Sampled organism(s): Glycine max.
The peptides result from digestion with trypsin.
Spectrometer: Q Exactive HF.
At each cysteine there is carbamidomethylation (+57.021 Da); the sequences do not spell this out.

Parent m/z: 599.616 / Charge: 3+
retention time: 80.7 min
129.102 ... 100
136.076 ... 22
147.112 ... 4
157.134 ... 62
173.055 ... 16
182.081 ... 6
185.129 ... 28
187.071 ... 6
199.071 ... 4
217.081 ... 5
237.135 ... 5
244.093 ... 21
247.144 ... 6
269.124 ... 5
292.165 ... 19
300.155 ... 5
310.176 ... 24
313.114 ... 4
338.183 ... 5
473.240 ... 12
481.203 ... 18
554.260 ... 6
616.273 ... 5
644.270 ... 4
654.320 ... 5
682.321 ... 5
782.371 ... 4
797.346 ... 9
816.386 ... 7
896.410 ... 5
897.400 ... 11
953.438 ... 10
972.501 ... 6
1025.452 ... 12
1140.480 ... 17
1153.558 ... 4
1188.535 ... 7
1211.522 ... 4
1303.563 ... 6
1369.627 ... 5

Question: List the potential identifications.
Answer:
1. LADGASESLHVEDYKY (almost certain, 99%)

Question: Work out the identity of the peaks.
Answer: 136.076 [imm Y], 157.134 [a2], 182.081 [y1], 185.129 [b2], 244.093 [ADG internal], 292.165 [y2-H2O], 300.155 [b3], 310.176 [y2], 338.183 [SLH internal], 473.240 [y3], 481.203 [HVED internal], 816.386 [y6], 953.438 [y7], 1153.558 [y9], 1369.627 [y11]

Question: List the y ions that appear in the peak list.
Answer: y1, y2, y3, y6, y7, y9 and y11.

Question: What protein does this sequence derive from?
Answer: Fructose-bisphosphate aldolase (LOC100778363, I1MB71), residues 343 to 358 (other genes whose proteins hold it: 1).

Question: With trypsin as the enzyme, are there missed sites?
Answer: Missed cleavage count: 1; located after K15.